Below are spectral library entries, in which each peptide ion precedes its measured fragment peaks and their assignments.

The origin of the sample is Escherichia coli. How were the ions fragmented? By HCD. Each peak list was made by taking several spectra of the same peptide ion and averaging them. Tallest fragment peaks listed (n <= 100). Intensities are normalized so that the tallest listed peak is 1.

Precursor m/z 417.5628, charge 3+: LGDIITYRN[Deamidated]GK
-----
    87.056   0.08
    87.100   0.21
    88.040   0.08 [Imm-D]
    101.072   0.13
    102.055   0.08
    110.072   0.36
    112.087   0.04 [Imm-R-NH3]
    115.087   0.07
    120.081   0.60
    127.050   0.07
    127.087   0.04
    129.102   0.83 [y(1)-H2O+]
    130.086   0.21 [y(1)-NH3+]
    136.076   0.38 [Imm-Y]
    141.102   0.07
    143.118   0.47 [a(2)+]
    147.113   0.29 [y(1)+]
    157.097   0.08
    157.134   0.08
    158.092   0.07
    159.092   0.07
    171.113   0.49 [b(2)+]
    173.129   0.26
    175.119   0.44
    183.113   0.08
    186.124   0.13 [y(2)-H2O+]
    187.108   0.07 [y(2)-NH3+]
    187.144   0.07 [internal IT-CO]
    197.128   0.06 [internal IT-H2O]
    199.180   0.21 [internal II-CO]
    201.124   0.50 [internal DI-CO]
    204.134   0.39 [y(2)+]
    215.139   0.13 [internal IT]
    227.176   0.06 [internal II]
    228.135   0.09
    229.118   0.16 [internal DI]
    240.134   0.05
    258.145   0.11 [a(3)+]
    286.140   0.57 [b(3)+]
    288.203   0.28
    300.666   0.08
    319.161   0.08 [y(3)+]
    361.198   0.13
    370.190   0.10 [y(6)++]
    371.229   0.07 [a(4)+]
    399.226   0.07 [b(4)+]
    421.221   0.06 [internal TYR]
    426.732   0.24 [y(7)++]
    439.230   0.08
    460.266   0.16
    475.265   0.07 [y(4)+]
    483.274   0.12 [y(8)++]
    536.246   0.18 [internal TYRN[Deamidated]]
    540.788   0.07 [y(9)++]
    569.299   0.21 [y(10)++]
    573.333   0.09
    600.325   0.17
    611.278   0.11
    638.325   0.23 [y(5)+]
    649.331   0.19
    657.347   0.53
    664.326   0.28
    721.347   0.77
    724.361   0.07
    739.373   1.00 [y(6)+]
    834.442   0.05 [y(7)-H2O+]
    852.457   0.52 [y(7)+]
-----
Confidence in the match: high, 99%

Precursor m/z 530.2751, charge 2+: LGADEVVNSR
-----
    120.081   0.34
    129.066   0.12 [internal GA]
    129.103   0.19
    130.087   0.11
    136.076   0.06
    141.066   0.05
    141.102   0.05
    143.118   0.20 [a(2)+]
    147.113   0.15
    153.102   0.15 [b(2)-H2O+]
    156.077   1.00
    157.109   0.02 [y(1)-H2O+]
    157.133   0.05
    158.092   0.11 [y(1)-NH3+]
    159.077   0.06 [internal AD-CO]
    169.097   0.05
    169.133   0.03
    171.113   0.63 [b(2)+]
    175.119   0.44 [y(1)+]
    177.102   0.35
    183.113   0.10
    183.149   0.06
    185.128   0.03
    185.165   0.06
    186.124   0.05 [internal VN-CO]
    187.072   0.09 [internal AD]
    196.145   0.04
    197.129   0.12
    200.140   0.04
    201.106   0.11
    201.124   0.04 [internal EV-CO]
    204.135   0.04
    210.025   0.09
    211.145   0.04
    213.098   0.74
    214.120   0.04 [internal VN]
    214.156   0.05 [a(3)+]
    224.139   0.05 [b(3)-H2O+]
    228.135   0.04
    229.119   0.06 [internal EV]
    240.135   0.03
    242.150   0.17 [b(3)+]
    244.093   0.11 [internal GAD]
    245.077   0.14 [internal DE]
    245.126   0.05 [y(2)-NH3+]
    262.150   0.09 [y(2)+]
    271.178   0.09
    283.141   0.05
    303.203   0.06
    311.172   0.05
    313.187   0.04 [internal VVN]
    339.166   0.03 [b(4)-H2O+]
    344.142   0.48 [internal DEV]
    357.176   0.10 [b(4)+]
    359.168   0.10 [y(3)-NH3+]
    373.137   0.05 [internal GADE]
    376.195   0.24 [y(3)+]
    390.235   0.08
    458.232   0.07 [y(4)-NH3+]
    475.263   0.64 [y(4)+]
    486.226   0.03 [b(5)+]
    495.312   0.08
    512.338   0.24
    513.325   0.16
    545.344   0.05
    557.300   0.03 [y(5)-NH3+]
    574.332   0.55 [y(5)+]
    685.366   0.08 [y(6)-H2O+]
    702.261   0.13
    703.376   0.45 [y(6)+]
    745.420   0.05
    817.288   0.25
    818.414   0.43
    832.457   0.21
    848.414   0.05
    850.377   0.06
    889.441   0.30 [y(8)+]
    928.446   0.04 [y(9)-H2O+]
    930.378   0.10
    946.461   0.73 [y(9)+]
    963.493   0.10
-----
Confidence in the match: high, 99%

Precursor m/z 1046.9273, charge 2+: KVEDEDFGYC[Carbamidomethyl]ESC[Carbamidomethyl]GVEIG
-----
    113.809   0.10
    120.081   0.17 [Imm-F]
    129.102   1.00
    133.043   0.50 [Imm-C(cam)]
    136.076   0.39 [Imm-Y]
    157.097   0.40
    161.495   0.10
    175.119   0.09
    188.092   0.15
    189.124   0.17 [y(2)+]
    197.128   0.90
    215.138   0.23
    218.060   0.12
    223.351   0.12
    223.369   0.15
    225.123   0.73
    240.131   0.10
    243.133   0.16
    286.140   0.20 [internal GVE]
    288.202   0.10
    289.135   0.12
    290.081   0.46
    300.155   0.21 [y(3)-H2O+]
    305.091   0.20 [internal SC[Carbamidomethyl]G]
    317.127   0.24 [internal C[Carbamidomethyl]GV]
    328.821   0.09
    339.202   0.11 [b(3)-H2O+]
    359.102   0.14
    360.100   0.10 [internal DED]
    404.160   0.22 [internal SC[Carbamidomethyl]GV]
    446.169   0.25 [internal C[Carbamidomethyl]GVE]
    472.243   0.10 [b(4)+]
    515.189   0.24
    601.280   0.16 [b(5)+]
    632.258   0.10
    646.283   0.12
    716.306   0.54 [b(6)+]
    730.292   0.10 [b(12)++]
    755.010   0.11
    838.812   0.14 [b(14)++]
    863.380   0.70 [b(7)+]
    864.372   0.19 [b(7)+ isotope]
    870.317   0.11
    920.400   0.40 [b(8)+]
    927.389   0.12
    1015.523   0.13
    1065.435   0.11 [b(9)-H2O+]
    1083.460   0.79 [b(9)+]
    1243.485   0.51 [b(10)+]
    1244.469   0.11 [b(10)+ isotope]
    1372.534   0.23 [b(11)+]
-----
Confidence in the match: high, 99%